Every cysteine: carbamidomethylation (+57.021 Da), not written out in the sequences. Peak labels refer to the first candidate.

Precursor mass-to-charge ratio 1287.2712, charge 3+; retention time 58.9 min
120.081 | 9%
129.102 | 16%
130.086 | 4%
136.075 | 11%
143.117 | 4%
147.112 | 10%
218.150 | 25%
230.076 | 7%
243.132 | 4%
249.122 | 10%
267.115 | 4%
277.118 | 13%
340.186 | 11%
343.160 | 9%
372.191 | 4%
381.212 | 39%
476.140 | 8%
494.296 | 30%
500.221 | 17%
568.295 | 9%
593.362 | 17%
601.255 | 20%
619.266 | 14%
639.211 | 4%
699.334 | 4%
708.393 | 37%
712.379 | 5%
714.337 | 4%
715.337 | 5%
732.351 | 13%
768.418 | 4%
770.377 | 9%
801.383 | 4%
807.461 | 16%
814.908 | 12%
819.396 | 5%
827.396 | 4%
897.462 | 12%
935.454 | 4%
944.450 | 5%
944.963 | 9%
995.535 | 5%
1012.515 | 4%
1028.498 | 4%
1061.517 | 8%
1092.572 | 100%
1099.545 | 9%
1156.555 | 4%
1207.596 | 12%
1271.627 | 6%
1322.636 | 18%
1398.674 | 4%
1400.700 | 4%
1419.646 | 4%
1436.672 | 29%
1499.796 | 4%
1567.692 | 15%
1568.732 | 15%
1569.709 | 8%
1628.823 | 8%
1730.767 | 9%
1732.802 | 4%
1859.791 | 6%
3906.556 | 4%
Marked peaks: 147.11 y1, 218.15 y2, 381.21 y3, 494.30 y4, 593.36 y5, 708.39 y6, 807.46 y7, 995.54 y9, 1092.57 y10, 1207.60 y11, 1322.64 y12, 1436.67 y13, 1567.69 y14, 1730.77 y15, 1859.79 y16, 277.12 b2, 619.27 b5, 732.35 b6, 819.40 b7, 1061.52 b10, 1400.70 b13, 1499.80 b14, 1628.82 b15, 814.91 b15 2+, 944.45 b18 2+, 129.10 y1-H2O, 130.09 y1-NH3, 1419.65 y13-NH3, 372.19 b3-H2O, 601.26 b5-H2O, 714.34 b6-H2O, 715.34 b6-NH3, 801.38 b7-H2O, 935.45 b18-H2O 2+, 249.12 a2, 230.08 int. ND, 243.13 int. LE, 340.19 int. PLE, 343.16 int. IND, 476.14 int. MNDD, 568.30 int. PLEVE, 699.33 int. PLEVEM, 120.08 imm F, 136.08 imm Y
Proposed peptides:
* EFINDISGGKPLEVEMAGIEYMNDDPGMVDVLYAK - very high
Calculated mass: 3858.8042 Da | Share of listed intensity explained: 82% | Bond coverage: 24 of 34 | Protein: Activating signal cointegrator 1 complex subunit 1 (ASCC1, Q8N9N2) | Location: 234-268 | Protein's organism: Homo sapiens

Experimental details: Taxonomy: Homo sapiens. Fragmentation was carried out by HCD.